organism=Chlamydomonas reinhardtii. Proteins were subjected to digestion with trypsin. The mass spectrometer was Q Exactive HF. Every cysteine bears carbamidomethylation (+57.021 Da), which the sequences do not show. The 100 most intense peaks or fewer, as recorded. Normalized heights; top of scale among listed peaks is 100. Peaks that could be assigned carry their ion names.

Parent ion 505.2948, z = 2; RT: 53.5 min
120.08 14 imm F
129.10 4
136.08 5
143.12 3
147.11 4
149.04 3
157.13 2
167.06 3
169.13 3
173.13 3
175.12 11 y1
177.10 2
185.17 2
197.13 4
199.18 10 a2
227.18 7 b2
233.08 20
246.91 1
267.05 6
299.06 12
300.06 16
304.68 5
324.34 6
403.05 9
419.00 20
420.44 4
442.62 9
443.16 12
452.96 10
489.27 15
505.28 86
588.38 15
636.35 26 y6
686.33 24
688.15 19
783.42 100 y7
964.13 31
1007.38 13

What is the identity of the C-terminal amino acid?
Arginine (R).

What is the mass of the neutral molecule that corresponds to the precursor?
A neutral mass of 1008.575 Da follows from (m/z − 1.00728) × 2.

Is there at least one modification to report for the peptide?
The answer is no.

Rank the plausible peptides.
IIFFAGVSR
Estimated probability: 0.98
Runners-up: nothing close